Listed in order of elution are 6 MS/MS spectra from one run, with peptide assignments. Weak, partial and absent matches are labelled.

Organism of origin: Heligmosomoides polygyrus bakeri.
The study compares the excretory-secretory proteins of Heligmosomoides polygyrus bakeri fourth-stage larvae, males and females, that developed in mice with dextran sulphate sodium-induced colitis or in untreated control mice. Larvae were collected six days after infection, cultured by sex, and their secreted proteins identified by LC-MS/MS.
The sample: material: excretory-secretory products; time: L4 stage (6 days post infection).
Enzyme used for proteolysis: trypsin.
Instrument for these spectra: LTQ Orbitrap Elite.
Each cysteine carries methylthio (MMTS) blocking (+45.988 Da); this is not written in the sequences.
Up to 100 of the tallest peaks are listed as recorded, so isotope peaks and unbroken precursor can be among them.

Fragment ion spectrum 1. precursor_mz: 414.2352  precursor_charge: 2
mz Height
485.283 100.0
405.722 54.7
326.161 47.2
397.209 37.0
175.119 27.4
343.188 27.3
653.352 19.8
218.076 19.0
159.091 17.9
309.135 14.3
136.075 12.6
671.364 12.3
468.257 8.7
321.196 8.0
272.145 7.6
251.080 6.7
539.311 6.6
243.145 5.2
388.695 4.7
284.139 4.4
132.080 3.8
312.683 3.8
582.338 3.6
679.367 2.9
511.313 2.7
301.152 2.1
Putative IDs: unknown

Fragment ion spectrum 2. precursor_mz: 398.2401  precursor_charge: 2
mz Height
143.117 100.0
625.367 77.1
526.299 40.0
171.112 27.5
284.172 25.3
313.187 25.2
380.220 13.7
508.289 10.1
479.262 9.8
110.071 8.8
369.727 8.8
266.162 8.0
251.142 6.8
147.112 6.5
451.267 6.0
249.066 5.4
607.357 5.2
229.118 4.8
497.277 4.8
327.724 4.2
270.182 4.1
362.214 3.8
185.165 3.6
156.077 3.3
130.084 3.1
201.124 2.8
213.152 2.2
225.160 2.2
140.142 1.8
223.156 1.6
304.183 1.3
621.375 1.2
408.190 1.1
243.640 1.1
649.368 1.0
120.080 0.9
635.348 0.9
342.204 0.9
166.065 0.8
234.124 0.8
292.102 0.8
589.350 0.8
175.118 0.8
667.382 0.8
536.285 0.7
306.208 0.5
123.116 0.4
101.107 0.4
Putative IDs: {"GLVELHK": "moderate"}
Labelled peaks:
y1+	147.112
y2+	284.172
y4+	526.299
y5+	625.367
y5++	313.187
y6++	369.727
b2+	171.112
b3+	270.182
b6+	649.368
y1-NH3+	130.084
y2-H2O+	266.162
y4-H2O+	508.289
y5-H2O+	607.357
y5-H2O++	304.183
a2+	143.117
a6+	621.375
int(VE-CO)	201.124
int(VE)	229.118
int(LVE)	342.204
int(VELH)	479.262
immonium K	101.107
immonium H	110.071

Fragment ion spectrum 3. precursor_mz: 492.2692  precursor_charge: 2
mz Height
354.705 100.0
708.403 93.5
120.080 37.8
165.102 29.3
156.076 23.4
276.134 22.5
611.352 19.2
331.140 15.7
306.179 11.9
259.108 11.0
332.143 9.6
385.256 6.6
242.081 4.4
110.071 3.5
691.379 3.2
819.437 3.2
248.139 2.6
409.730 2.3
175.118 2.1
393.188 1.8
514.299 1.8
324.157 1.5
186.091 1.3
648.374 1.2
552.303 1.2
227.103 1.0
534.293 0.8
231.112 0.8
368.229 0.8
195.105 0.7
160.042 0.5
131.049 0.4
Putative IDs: {"FQPPEPIR": "high"}
Labelled peaks:
y1+	175.118
y3+	385.256
y4+	514.299
y5+	611.352
y5++	306.179
y6+	708.403
y6++	354.705
b2+	276.134
y3-NH3+	368.229
y6-NH3+	691.379
y7-NH3+	819.437
y7-H2O++	409.730
b2-NH3+	259.108
a2+	248.139
int(PE)	227.103
int(PPE)	324.157
int(PPEPI)	534.293
immonium F	120.080

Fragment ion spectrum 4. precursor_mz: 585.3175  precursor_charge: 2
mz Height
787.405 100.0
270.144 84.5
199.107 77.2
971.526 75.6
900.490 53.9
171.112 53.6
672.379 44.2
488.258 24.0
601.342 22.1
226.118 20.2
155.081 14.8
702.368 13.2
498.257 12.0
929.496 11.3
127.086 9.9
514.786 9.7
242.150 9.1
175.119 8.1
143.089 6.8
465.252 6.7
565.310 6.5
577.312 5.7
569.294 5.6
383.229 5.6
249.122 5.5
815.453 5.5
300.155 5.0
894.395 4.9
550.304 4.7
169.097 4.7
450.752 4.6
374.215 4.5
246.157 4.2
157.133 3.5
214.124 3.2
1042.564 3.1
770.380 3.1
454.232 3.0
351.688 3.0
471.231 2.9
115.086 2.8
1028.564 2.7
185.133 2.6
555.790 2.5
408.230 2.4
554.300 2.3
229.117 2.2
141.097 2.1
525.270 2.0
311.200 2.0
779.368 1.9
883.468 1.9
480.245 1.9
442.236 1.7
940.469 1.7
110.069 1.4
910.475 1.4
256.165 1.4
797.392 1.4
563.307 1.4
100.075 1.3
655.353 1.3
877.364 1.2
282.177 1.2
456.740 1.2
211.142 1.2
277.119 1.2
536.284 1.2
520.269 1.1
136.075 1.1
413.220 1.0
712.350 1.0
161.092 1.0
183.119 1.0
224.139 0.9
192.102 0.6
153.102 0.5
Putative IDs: {"TPALGGSGGPSLR": "low"}
Labelled peaks:
y1+	175.119
y9+	787.405
y10+	900.490
y10++	450.752
y11+	971.526
b2+	199.107
b3+	270.144
b4+	383.229
y7-H2O+	655.353
y9-NH3+	770.380
y10-NH3+	883.468
y10-NH3++	442.236
a2+	171.112
a3+	242.150
int(GP-CO)	127.086
int(GP)	155.081
int(PA)	169.097

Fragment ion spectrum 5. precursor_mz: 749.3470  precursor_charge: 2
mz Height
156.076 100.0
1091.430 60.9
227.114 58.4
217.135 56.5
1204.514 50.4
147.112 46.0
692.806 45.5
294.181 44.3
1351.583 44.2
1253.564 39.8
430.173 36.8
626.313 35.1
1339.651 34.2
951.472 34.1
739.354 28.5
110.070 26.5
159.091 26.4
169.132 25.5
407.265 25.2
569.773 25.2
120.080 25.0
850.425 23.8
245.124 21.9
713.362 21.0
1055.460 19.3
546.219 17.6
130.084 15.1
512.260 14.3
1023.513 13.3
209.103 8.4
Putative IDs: {"LMDDSEREDLFK": "high"}
Labelled peaks:
y1+	147.112
y2+	294.181
y3+	407.265
y8+	1023.513
y8++	512.260
y9++	569.773
y10+	1253.564
y11++	692.806
b9+	1091.430
b9++	546.219
b10+	1204.514
b11+	1351.583
y1-NH3+	130.084
a2+	217.135
immonium F	120.080

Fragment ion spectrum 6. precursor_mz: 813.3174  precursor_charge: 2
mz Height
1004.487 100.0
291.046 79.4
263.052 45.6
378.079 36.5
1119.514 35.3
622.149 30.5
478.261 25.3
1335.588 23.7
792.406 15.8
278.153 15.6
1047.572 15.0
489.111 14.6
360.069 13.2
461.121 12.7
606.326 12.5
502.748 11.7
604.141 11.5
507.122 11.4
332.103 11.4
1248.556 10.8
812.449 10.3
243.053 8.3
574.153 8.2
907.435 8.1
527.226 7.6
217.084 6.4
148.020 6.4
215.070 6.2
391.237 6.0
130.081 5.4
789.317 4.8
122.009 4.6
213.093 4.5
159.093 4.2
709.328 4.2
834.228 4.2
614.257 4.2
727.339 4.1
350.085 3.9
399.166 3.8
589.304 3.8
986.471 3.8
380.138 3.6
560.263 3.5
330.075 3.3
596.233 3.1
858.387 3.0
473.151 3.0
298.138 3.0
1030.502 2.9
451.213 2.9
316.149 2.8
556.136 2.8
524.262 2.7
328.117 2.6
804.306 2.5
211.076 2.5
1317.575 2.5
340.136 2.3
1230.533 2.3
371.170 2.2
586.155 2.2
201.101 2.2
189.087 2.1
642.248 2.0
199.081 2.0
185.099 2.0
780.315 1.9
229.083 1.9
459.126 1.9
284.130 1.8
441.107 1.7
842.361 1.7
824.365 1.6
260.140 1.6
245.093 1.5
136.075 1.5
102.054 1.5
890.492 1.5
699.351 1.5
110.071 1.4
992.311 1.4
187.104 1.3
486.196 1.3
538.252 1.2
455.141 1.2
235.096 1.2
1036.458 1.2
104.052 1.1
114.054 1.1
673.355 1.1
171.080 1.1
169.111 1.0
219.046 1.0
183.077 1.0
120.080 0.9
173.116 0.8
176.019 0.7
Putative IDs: no peptide assigned